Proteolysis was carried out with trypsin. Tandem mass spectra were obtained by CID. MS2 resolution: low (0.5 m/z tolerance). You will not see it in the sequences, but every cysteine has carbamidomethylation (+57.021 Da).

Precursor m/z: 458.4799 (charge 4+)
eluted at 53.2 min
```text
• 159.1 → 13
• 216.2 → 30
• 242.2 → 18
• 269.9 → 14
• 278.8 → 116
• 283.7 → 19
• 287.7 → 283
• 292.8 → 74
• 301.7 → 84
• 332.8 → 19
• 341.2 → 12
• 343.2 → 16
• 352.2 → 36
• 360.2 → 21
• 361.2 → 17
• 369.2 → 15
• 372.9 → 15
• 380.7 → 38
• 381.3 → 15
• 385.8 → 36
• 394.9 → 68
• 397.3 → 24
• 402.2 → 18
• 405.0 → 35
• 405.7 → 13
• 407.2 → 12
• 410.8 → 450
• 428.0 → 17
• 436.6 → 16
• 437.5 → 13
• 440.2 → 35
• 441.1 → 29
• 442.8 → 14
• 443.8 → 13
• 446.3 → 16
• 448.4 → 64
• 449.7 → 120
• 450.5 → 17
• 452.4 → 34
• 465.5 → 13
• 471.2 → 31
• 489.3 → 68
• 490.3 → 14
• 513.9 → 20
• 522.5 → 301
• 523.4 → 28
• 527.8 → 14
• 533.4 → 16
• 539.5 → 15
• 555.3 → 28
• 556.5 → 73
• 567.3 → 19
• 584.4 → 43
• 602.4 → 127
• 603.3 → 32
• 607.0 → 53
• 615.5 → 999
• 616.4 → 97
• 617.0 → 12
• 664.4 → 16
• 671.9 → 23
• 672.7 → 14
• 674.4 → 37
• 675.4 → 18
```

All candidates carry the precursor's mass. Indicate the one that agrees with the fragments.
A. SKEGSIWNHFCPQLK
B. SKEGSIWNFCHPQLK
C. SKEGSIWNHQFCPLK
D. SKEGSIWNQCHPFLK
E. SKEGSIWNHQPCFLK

Answer: E, SKEGSIWNHQPCFLK.

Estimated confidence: 0.99
Marked peaks:
522.5 → y8 2+
615.5 → y9 2+
410.8 → y9 3+
671.9 → y10 2+
216.2 → b2
489.3 → b5
602.4 → b6
301.7 → b6 2+
394.9 → b7 2+
471.2 → b5-H2O
490.3 → b5 iso1
603.3 → b6 iso1